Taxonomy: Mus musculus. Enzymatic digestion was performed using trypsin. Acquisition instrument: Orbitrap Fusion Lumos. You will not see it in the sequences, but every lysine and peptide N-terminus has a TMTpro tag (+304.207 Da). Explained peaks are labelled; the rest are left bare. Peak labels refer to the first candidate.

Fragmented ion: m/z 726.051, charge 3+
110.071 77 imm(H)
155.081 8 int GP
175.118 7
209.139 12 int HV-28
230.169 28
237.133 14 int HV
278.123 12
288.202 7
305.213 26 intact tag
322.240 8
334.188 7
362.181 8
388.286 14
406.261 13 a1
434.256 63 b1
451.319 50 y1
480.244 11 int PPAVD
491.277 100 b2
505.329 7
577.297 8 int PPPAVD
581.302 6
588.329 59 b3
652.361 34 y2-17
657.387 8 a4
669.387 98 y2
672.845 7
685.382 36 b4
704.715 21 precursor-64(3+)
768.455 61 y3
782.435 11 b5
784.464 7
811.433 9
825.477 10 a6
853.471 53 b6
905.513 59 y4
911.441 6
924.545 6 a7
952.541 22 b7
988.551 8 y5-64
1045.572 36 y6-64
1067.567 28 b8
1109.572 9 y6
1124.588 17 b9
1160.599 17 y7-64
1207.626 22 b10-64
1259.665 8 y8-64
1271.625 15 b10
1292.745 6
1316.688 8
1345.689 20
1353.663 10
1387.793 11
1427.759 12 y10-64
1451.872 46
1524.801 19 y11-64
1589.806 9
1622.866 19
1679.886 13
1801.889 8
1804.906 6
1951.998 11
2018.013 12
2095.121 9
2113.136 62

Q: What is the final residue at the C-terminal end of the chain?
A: K (lysine).

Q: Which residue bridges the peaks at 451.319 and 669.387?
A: A residue mass of 218.069, that of tryptophan (W) with dioxidation, matches the observed gap of 218.068.

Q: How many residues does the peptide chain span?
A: 14 residues long.

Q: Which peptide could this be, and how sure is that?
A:
#1 EGPPPAVDGM(ox)HVW(diox)K, 90%